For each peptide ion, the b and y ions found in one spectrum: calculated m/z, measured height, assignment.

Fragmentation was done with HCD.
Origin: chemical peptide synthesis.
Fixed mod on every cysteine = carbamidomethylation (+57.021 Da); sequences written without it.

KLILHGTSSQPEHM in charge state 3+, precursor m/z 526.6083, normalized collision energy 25
150.058 [9] y1,
242.186 [14] b2,
257.110 [10] y4++,
287.117 [39] y2,
303.210 [30] b5++,
331.721 [20] b6++,
355.270 [6] b3,
364.655 [4] y6++,
382.245 [31] b7++,
408.171 [4] y7++,
425.761 [15] b8++,
468.354 [10] b4,
469.277 [15] b9++,
487.206 [5] y9++,
513.213 [88] y4,
533.306 [57] b10++,
555.735 [29] y10++,
581.833 [5] b11++,
605.413 [16] b5,
612.277 [18] y11++,
641.271 [6] y5,
646.354 [24] b12++,
668.819 [54] y12++,
714.883 [12] b13++,
725.361 [100] y13++,
728.303 [14] y6,
763.482 [4] b7,
815.335 [25] y7,
916.383 [10] y8,
937.547 [5] b9,
973.404 [20] y9,
1065.605 [8] b10

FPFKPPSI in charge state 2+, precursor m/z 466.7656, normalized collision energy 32
132.102 [3] y1,
219.134 [3] y2,
245.128 [10] b2,
316.187 [5] y3,
393.231 [91] y7++,
401.218 [3] b7++,
413.239 [100] y4,
520.292 [2] b4,
541.334 [19] y5,
688.403 [25] y6,
785.456 [8] y7

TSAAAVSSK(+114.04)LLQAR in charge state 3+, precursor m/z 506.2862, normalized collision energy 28
175.119 [14] y1,
189.087 [57] b2,
246.156 [31] y2,
260.124 [14] b3,
331.161 [14] b4,
374.215 [67] y3,
402.198 [7] b5,
421.764 [18] y6++,
465.280 [20] y7++,
487.299 [83] y4,
508.796 [42] y8++,
558.330 [41] y9++,
593.849 [46] y10++,
600.383 [65] y5,
629.367 [47] y11++,
664.886 [66] y12++,
708.402 [22] y13++,
842.521 [19] y6,
929.553 [31] y7,
1016.585 [100] y8,
1115.653 [14] y9,
1186.690 [8] y10

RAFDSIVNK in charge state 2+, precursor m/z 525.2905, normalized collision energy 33
147.113 [29] y1,
261.156 [61] y2,
289.140 [2] b5++,
345.682 [1] b6++,
360.224 [14] y3,
375.214 [2] b3,
395.216 [1] b7++,
490.241 [39] b4,
560.340 [6] y5,
577.273 [51] b5,
690.357 [100] b6,
789.425 [74] b7,
893.473 [1] y8,
903.468 [28] b8

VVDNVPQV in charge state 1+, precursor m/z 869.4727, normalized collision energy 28
199.144 [4] b2,
246.145 [5] y2,
314.171 [2] b3,
343.198 [100] y3,
428.214 [32] b4,
442.266 [4] y4,
527.282 [27] b5,
556.309 [1] y5

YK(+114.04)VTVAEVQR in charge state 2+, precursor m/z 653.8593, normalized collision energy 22
175.119 [5] y1,
303.178 [5] y2,
402.246 [8] y3,
406.208 [45] b2,
505.277 [40] b3,
531.289 [8] y4,
572.328 [13] y9++,
602.326 [33] y5,
606.325 [8] b4,
701.394 [16] y6,
705.393 [19] b5,
776.430 [5] b6,
802.442 [63] y7,
901.510 [100] y8,
905.473 [4] b7,
1004.541 [4] b8,
1132.600 [4] b9

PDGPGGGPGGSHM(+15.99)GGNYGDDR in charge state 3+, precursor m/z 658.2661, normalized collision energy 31
175.119 [52] y1,
213.087 [63] b2,
270.108 [57] b3,
290.146 [100] y2,
367.161 [5] b4,
405.173 [7] y3,
424.183 [7] b5,
462.194 [23] y4,
481.204 [5] b6,
487.210 [19] b12++,
500.693 [6] y9++,
538.226 [7] b7,
560.727 [9] b13++,
569.223 [20] y10++,
625.258 [27] y5,
674.770 [9] b16++,
718.286 [41] y14++,
739.301 [11] y6,
746.797 [29] y15++,
749.321 [7] b10,
775.308 [33] y16++,
796.322 [11] y7,
803.819 [49] y17++,
836.353 [8] b11,
842.326 [15] b19++,
852.345 [44] y18++,
853.344 [81] y8,
880.856 [72] y19++,
938.369 [34] y20++,
1000.379 [20] y9

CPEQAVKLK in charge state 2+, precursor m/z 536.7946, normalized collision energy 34
147.113 [100] y1,
258.091 [19] b2,
260.197 [44] y2,
387.133 [35] b3,
388.292 [24] y3,
456.779 [57] y8++,
487.360 [9] y4,
558.397 [23] y5,
586.229 [11] b5,
685.297 [18] b6,
686.456 [16] y6,
815.499 [25] y7,
912.551 [26] y8,
926.476 [10] b8

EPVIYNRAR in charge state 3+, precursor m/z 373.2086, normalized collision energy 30
175.119 [8] y1,
246.156 [3] y2,
258.654 [7] y4++,
340.185 [80] y5++,
396.727 [100] y6++,
446.262 [75] y7++,
494.788 [4] y8++,
516.300 [2] y4,
679.363 [3] y5

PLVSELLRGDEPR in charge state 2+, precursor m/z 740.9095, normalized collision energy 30
175.119 [10] y1,
211.144 [8] b2,
272.172 [100] y2,
310.213 [4] b3,
401.214 [32] y3,
478.270 [4] y8++,
526.287 [1] b5,
573.263 [4] y5,
635.841 [3] y11++,
908.556 [3] b8,
1080.605 [44] b10,
1209.647 [66] b11

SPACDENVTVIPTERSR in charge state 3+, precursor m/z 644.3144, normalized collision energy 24
185.092 [31] b2,
209.630 [4] y3++,
256.129 [24] b3,
373.201 [11] y6++,
416.160 [11] b4,
429.743 [7] y7++,
529.801 [15] y9++,
531.187 [5] b5,
579.336 [7] y10++,
636.357 [17] y11++,
660.229 [3] b6,
700.878 [27] y12++,
745.395 [11] y6,
758.392 [69] y13++,
774.272 [1] b7,
838.407 [88] y14++,
873.926 [100] y15++,
878.912 [1] b16++,
922.452 [4] y16++,
1073.457 [3] b10,
1186.541 [3] b11

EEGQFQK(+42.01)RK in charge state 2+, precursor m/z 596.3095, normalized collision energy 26
147.113 [11] y1,
259.092 [11] b2,
303.214 [7] y2,
374.727 [3] y5++,
438.756 [7] y6++,
444.173 [5] b4,
467.267 [100] y7++,
473.319 [15] y3,
531.788 [37] y8++,
601.378 [24] y4,
748.446 [39] y5,
876.505 [3] y6,
933.526 [25] y7,
1045.506 [8] b8

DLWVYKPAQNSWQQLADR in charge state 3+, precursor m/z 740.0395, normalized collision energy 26
175.119 [16] y1,
290.146 [18] y2,
361.183 [39] y3,
365.696 [5] y6++,
415.198 [6] b3,
451.742 [5] b7++,
458.735 [10] y7++,
474.267 [32] y4,
487.261 [3] b8++,
502.251 [7] y8++,
514.266 [5] b4,
551.290 [6] b9++,
559.273 [7] y9++,
602.326 [61] y5,
608.311 [11] b10++,
623.302 [8] y10++,
651.828 [16] b11++,
677.329 [3] b5,
707.347 [68] y12++,
730.384 [83] y6,
744.867 [3] b12++,
805.424 [100] b6,
808.896 [4] b13++,
872.926 [7] b14++,
902.477 [5] b7,
916.464 [54] y7,
929.468 [3] b15++,
964.986 [2] b16++,
973.514 [33] b8,
1003.496 [37] y8,
1101.573 [21] b9,
1117.538 [35] y9,
1215.616 [7] b10,
1245.597 [7] y10,
1302.648 [11] b11,
1316.634 [3] y11

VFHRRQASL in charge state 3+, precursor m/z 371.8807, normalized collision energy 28
110.071 [1] immonium H,
132.102 [5] y1,
290.171 [1] y3,
365.720 [2] y6++,
412.736 [4] b6++,
434.249 [47] y7++,
448.254 [5] b7++,
491.770 [13] b8++,
507.783 [100] y8++